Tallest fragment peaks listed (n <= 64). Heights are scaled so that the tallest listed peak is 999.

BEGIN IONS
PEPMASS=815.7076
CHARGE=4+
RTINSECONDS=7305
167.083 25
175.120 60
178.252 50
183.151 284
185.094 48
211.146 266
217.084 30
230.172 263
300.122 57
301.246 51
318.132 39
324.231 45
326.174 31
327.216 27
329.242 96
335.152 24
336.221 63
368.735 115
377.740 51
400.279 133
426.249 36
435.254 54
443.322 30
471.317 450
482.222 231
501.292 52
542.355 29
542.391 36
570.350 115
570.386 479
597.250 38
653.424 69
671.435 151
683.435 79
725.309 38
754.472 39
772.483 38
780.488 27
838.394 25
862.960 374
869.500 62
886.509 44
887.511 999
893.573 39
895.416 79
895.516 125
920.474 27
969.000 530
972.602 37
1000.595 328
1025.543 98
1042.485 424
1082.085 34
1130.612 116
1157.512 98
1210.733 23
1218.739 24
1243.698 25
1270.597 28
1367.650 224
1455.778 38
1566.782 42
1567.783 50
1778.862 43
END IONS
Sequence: (tmt)-VAAVTTDLPLLPDK(tmt)PIDFGLQDFC(cam)R
Conf.: 99%
Alternatives: none in contention
Elemental formula: C143[13C]8H241N33[15N]2O42S
Cleavages seen: 24 of 24
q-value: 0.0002
Protein: Reductive dehalogenase (Dhaf_0713, B8FVZ1)
Species: Desulfitobacterium hafniense
Identified fragments: 175.120 y1, 183.151 int(LP-CO), 211.146 int(LP), 217.084 int(TD), 230.172 whole tag, 300.122 int(TTD-H2O), 301.246 a1, 318.132 int(TTD), 324.231 int(LPL), 326.174 int(DLP), 329.242 b1, 335.152 y2, 400.279 b2, 443.322 a3, 471.317 b3, 482.222 y3, 542.391 a4, 570.350 int(PDK(tmt)), 570.386 b4, 597.250 y4, 653.424 b5-H2O, 671.435 b5, 683.435 int(LPDK(tmt)), 725.309 y5, 754.472 b6-H2O, 772.483 b6, 780.488 int(PDK(tmt)PI), 838.394 y6, 862.960 y12^2, 869.500 b7-H2O, 887.511 b7, 893.573 int(PLLPDK(tmt)), 895.416 y7, 895.516 int(PDK(tmt)PID), 920.474 y13^2, 969.000 y14^2, 972.602 a8, 1000.595 b8, 1025.543 y15^2, 1042.485 y8, 1082.085 y16^2, 1130.612 y17^2, 1157.512 y9, 1210.733 b10, 1270.597 y10, 1367.650 y11

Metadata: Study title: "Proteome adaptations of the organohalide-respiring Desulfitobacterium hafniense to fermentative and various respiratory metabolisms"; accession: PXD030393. Origin (species): Desulfitobacterium hafniense DCB-2. Conditions of this sample: strain: DCB-2; material: cells; extract: OFF-Gel peptide fraction; fraction: 01. Protein digestion was performed with trypsin. Instrument: Orbitrap Fusion Lumos, HCD.